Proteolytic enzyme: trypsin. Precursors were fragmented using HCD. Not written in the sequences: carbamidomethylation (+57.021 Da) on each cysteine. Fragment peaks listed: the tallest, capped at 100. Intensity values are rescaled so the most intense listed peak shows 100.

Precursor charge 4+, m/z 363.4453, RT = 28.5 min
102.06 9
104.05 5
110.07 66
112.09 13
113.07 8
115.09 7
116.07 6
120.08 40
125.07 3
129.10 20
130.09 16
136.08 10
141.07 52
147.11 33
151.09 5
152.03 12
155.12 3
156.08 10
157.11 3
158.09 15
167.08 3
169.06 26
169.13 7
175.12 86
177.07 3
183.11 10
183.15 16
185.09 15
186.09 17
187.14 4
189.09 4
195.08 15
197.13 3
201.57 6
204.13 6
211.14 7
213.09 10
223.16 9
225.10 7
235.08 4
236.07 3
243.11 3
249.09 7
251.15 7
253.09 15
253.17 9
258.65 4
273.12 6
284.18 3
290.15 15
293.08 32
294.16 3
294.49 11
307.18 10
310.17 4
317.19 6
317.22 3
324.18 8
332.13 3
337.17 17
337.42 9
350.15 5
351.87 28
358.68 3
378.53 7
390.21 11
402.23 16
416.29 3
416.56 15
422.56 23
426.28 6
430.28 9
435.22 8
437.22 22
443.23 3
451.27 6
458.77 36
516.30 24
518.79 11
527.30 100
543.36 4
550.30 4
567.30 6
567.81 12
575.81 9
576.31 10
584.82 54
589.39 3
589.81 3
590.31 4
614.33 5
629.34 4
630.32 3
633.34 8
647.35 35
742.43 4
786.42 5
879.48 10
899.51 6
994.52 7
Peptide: ANPDHLRPIFDR (prob. 99%)
Modified residues: none; Calculated mass: 1449.7477 Da; Explained intensity: 59%; Measured neutral mass: 1449.752 Da
Marked peaks: 175.12 y(1), 290.15 y(2), 437.22 y(3), 550.30 y(4), 647.35 y(5), 324.18 y(5)^2, 402.23 y(6)^2, 458.77 y(7)^2, 527.30 y(8)^2, 351.87 y(8)^3, 584.82 y(9)^2, 390.21 y(9)^3, 633.34 y(10)^2, 422.56 y(10)^3, 186.09 b(2), 157.11 y(1)-H2O, 273.12 y(2)-NH3, 629.34 y(5)-H2O, 630.32 y(5)-NH3, 786.42 y(6)-NH3, 899.51 y(7)-NH3, 518.79 y(8)-NH3^2, 575.81 y(9)-H2O^2, 576.31 y(9)-NH3^2, 169.06 b(2)-NH3, 158.09 a(2), 183.15 int(PI-CO), 185.09 int(PD-CO), 211.14 int(PI), 213.09 int(PD), 223.16 int(HL-CO), 225.10 int(DH-CO), 251.15 int(HL), 253.09 int(DH), 350.15 int(PDH), 110.07 immonium H, 112.09 immonium R-NH3, 120.08 immonium F